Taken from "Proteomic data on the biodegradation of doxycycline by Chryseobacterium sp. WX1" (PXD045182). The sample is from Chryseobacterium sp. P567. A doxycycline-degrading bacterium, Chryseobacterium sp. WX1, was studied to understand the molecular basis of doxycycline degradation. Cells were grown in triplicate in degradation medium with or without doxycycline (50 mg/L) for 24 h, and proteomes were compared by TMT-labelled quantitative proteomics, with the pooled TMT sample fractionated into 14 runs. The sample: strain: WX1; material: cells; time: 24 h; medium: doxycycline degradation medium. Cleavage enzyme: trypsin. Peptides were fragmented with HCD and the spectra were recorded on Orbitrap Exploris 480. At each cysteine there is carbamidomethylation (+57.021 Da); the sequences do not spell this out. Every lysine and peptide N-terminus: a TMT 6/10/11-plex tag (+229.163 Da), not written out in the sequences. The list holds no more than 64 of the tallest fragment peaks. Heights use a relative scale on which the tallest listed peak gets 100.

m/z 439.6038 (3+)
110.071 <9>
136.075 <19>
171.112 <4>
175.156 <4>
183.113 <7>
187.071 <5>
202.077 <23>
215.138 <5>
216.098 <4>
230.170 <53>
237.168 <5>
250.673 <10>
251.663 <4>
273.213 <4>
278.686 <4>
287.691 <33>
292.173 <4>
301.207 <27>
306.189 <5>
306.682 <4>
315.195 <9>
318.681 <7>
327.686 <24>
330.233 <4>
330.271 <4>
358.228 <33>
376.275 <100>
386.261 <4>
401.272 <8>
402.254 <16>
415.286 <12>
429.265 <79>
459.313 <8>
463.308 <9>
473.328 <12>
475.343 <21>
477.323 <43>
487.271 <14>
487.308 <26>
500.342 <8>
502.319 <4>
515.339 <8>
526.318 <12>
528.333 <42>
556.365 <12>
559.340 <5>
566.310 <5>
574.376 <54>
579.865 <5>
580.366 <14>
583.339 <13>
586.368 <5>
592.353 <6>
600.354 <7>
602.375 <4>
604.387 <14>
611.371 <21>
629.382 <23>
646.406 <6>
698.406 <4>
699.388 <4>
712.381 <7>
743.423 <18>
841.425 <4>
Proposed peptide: QAVTNPTK
How sure: 99%
Mods: only the fixed ones; Molecular formula: C52[13C]8H103N13[15N]2O17; Calculated monoisotopic mass: 1315.7865 Da; Precursor mass error: +2.3 ppm; Explained intensity: 57%; Bonds covered: 7 of 7; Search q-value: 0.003; Stretches of unproven order: none
Peak labels: {"171.11": "int AV", "216.10": "int TN", "230.17": "tag ion", "278.69": "y3-H2O(2+)", "287.69": "y3(2+)", "330.23": "a1", "358.23": "b1", "376.28": "y1", "401.27": "a2", "429.27": "b2", "459.31": "y2-H2O", "477.32": "y2", "500.34": "a3", "528.33": "b3", "556.37": "y3-H2O", "574.38": "y3", "611.37": "b4-H2O", "629.38": "b4", "743.42": "b5"}